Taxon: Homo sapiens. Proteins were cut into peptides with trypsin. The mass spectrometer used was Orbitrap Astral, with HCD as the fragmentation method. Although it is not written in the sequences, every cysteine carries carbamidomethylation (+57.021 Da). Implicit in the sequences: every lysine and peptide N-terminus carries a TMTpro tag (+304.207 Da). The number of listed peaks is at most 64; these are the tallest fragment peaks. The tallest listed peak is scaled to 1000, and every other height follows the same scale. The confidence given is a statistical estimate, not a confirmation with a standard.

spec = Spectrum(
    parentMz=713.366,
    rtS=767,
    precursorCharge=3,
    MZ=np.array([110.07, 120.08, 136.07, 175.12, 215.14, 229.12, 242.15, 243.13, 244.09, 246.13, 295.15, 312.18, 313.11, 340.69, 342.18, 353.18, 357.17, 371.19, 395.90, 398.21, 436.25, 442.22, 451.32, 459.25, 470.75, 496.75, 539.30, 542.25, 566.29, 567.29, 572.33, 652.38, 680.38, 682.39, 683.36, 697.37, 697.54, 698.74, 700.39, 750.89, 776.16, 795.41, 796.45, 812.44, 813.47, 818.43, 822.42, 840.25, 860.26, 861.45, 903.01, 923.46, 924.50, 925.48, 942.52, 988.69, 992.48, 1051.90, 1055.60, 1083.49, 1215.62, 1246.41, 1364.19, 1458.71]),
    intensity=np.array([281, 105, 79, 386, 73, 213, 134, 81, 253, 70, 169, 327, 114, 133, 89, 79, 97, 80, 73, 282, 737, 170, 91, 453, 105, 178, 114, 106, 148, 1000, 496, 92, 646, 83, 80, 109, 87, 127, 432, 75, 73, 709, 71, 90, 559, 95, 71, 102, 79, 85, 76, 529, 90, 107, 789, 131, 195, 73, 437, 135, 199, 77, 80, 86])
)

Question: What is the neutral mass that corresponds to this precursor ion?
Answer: Mass (neutral) 2137.076 Da, computed as (m/z − 1.00728) × 3.

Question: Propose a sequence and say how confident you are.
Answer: MMLDQCLELQLFHR - near certain

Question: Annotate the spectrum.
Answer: 175.12 -> y1, 312.18 -> y2, 459.25 -> y3, 572.33 -> y4, 700.39 -> y5, 813.47 -> y6, 942.52 -> y7, 1055.60 -> y8, 1215.62 -> y9, 1458.71 -> y11, 436.25 -> b1, 567.29 -> b2, 680.38 -> b3, 795.41 -> b4, 923.46 -> b5, 1083.49 -> b6, 295.15 -> y2-NH3, 442.22 -> y3-NH3, 683.36 -> y5-NH3, 342.18 -> y5-NH3^2, 796.45 -> y6-NH3, 924.50 -> y7-H2O, 925.48 -> y7-NH3, 539.30 -> a2, 652.38 -> a3, 215.14 -> internal-LE-CO, 229.12 -> internal-LD, 242.15 -> internal-LQ, 243.13 -> internal-LE, 244.09 -> internal-DQ, 353.18 -> internal-ELQ-H2O, 357.17 -> internal-LDQ, 371.19 -> internal-ELQ, 110.07 -> imm H, 120.08 -> imm F

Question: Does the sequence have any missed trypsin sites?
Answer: No missed sites.

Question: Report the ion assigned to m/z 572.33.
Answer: The ion y4 gives the peak at m/z 572.33; it corresponds to the last 4 residues (LFHR), charge 1+.

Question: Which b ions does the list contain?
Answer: b1, b2, b3, b4, b5 and b6.

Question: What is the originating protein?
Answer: Spectrin alpha chain, non-erythrocytic 1 (SPTAN1, Q13813), residues 1439 to 1452.